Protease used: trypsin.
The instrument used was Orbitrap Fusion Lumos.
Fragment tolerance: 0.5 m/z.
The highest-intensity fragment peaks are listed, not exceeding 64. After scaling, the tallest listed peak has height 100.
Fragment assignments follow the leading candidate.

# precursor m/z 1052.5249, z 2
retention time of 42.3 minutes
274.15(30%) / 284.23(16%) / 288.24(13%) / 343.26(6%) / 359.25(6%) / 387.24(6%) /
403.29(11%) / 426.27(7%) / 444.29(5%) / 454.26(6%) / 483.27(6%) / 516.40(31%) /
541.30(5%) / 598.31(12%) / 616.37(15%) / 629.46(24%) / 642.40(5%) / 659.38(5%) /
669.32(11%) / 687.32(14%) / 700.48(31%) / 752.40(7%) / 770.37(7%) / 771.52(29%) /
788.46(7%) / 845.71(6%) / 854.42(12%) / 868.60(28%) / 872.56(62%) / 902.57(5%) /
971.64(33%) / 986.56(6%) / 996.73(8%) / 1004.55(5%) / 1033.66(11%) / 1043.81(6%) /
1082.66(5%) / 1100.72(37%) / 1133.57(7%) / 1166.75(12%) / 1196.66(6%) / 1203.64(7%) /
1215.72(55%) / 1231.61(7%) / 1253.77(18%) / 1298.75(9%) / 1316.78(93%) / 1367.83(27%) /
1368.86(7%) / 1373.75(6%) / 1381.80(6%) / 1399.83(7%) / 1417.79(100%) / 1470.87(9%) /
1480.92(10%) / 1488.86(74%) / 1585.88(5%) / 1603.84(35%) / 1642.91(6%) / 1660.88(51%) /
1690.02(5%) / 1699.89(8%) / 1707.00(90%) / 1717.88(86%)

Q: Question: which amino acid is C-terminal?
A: Leucine or isoleucine (L/I).

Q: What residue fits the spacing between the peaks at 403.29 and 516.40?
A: A gap of 113.11 fits leucine or isoleucine (L/I), residue mass 113.08.

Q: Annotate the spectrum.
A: y2 288.24, y3 403.29, y4 516.40, y5 629.46, y6 700.48, y7 771.52, y8 872.56, y9 971.64, y10 1100.72, y11 1215.72, y12 1316.78, y13 1417.79, y14 1488.86, y15 1603.84, y16 1660.88, y17 1717.88, b3 274.15, b4 387.24, b5 444.29, b7 616.37, b8 687.32, b9 788.46, b11 1004.55, b12 1133.57, y10-H2O 1082.66, y12-H2O 1298.75, y13-H2O 1399.83, y14-H2O 1470.87, y15-H2O 1585.88, y16-H2O 1642.91, y17-H2O 1699.89, b5-H2O 426.27, b6-H2O 483.27, b7-H2O 598.31, b8-H2O 669.32, b9-H2O 770.37, b11-H2O 986.56, a4 359.25, a8 659.38, precursor-H2O++ 1043.81

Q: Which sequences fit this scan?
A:
  TGDLGGDATTDEVTAAILDRL	0.99

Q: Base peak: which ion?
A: Ion y13 is the peak at m/z 1417.79: the last 13 residues (TTDEVTAAILDRL), charge 1+.

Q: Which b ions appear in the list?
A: b3, b4, b5, b7, b8, b9, b11 and b12.

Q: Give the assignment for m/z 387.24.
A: m/z 387.24 is identified as b4, representing the first 4 residues (TGDL), charge 1+.

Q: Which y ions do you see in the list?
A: y2, y3, y4, y5, y6, y7, y8, y9, y10, y11, y12, y13, y14, y15, y16 and y17.